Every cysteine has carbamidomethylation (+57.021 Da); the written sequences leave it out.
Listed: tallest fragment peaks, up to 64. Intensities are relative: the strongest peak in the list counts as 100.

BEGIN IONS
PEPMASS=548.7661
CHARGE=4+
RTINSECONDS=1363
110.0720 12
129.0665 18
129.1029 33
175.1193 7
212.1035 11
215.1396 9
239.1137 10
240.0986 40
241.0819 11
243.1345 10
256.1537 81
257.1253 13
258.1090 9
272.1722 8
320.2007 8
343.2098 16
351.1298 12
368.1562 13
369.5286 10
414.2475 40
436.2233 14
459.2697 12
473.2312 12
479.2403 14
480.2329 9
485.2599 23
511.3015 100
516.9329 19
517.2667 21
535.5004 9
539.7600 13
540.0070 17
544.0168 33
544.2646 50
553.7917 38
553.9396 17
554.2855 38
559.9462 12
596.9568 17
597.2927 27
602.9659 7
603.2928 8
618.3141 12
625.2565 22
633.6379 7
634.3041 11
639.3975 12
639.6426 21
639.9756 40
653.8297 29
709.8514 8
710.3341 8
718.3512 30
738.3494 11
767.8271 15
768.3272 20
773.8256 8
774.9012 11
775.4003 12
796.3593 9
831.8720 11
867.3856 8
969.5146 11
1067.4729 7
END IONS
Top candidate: QQQEELEAEHGTGDKPAAPR at M+1 - fairly confident
Molecular formula: C90H143N29O35
Explained intensity: 69%
Cleavages seen: 15 of 19
From protein: Bystin (BYSL, Q13895)
Residues: 64-83
Organism: Homo sapiens
Measured neutral mass: 2191.035 Da (M+1 peak)
Order not fixed by the main ion series: G11-D14
Peak annotations:
511.3015	y5
256.1537	y5++
544.2646	p-NH3++++
240.0986	b2-NH3
414.2475	y4
553.7917	y11++
544.0168	p-H2O++++
718.3512	y14++
653.8297	y13++
485.2599	y10++
625.2565	b5-H2O
517.2667	y15+++ isotope
768.3272	b14-NH3++
516.9329	y15+++
343.2098	y3
767.8271	b14-H2O++
479.2403	y14+++
436.2233	y13+++
368.1562	b3-NH3
257.1253	b2
559.9462	y16+++
110.0720	H immonium
618.3141	y12++
775.4003	y15++ isotope
639.3975	y6
738.3494	b6-H2O
774.9012	y15++
969.5146	y10
831.8720	b15-H2O++
243.1345	int. EL
239.1137	b2-H2O
369.5286	y11+++
258.1090	int. QE
215.1396	int. EL-CO
867.3856	b7-H2O
320.2007	y6++
272.1722	y2
602.9659	y17+++
175.1193	y1
1067.4729	b9-H2O

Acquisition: The specimen is from Homo sapiens. Protein cleavage by trypsin. Acquired with HCD fragmentation.